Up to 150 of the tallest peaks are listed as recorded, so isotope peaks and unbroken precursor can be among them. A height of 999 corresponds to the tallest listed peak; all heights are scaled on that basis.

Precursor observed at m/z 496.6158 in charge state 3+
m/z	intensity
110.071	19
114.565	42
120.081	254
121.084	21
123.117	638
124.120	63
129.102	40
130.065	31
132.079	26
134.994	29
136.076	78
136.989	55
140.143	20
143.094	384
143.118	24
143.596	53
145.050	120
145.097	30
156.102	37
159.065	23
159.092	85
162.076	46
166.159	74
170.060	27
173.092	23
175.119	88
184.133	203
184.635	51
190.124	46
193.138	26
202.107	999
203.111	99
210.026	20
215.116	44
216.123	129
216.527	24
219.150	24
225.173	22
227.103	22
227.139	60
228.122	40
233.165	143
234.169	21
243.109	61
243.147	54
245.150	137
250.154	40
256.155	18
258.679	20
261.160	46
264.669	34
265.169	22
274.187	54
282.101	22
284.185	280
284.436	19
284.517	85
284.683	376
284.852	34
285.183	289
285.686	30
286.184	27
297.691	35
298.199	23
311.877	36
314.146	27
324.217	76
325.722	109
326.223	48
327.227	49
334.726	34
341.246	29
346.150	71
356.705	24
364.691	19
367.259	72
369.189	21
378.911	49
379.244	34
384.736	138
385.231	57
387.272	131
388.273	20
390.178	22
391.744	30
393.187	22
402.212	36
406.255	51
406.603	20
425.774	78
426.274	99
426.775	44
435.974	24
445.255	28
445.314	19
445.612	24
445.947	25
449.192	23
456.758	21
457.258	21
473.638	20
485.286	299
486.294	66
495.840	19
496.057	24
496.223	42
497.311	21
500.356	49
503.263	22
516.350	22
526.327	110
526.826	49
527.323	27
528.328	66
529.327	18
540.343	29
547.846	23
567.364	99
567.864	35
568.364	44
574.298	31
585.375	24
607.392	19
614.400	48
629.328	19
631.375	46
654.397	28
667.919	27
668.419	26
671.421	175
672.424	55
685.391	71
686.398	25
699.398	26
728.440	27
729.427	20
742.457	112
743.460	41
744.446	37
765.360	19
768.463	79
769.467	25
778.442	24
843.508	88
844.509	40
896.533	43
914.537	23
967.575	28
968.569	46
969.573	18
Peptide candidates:
- LFGGQAATAGNIIVR (firm, 99%)
Calculated mass: 1486.8256 Da
Error: -0.0 ppm
Explained intensity: 16%
Backbone bonds with an ion: 11 of 14
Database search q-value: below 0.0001
Measured neutral mass: 1486.826 Da
Order taken from the database: L1-F2, G3-Q5
Assigned peaks: 120.08 imm. F; 671.42 y6; 233.17 a2; 387.27 y3; 742.46 y7; 175.12 y1; 843.51 y8; 672.42 y6 13C; 274.19 y2; 243.15 b2-H2O; 500.36 y4; 614.40 y5; 261.16 b2; 896.53 y9-H2O; 743.46 y7 13C; 844.51 y8 13C; 574.30 b6; 967.58 y10-H2O; 654.40 y6-NH3; 914.54 y9; 503.26 b5; 234.17 a2 13C; 121.08 imm. F 13C; 388.27 y3 13C

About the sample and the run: Digestion: trypsin. Spectra from Q Exactive HF-X, fragmentation method HCD.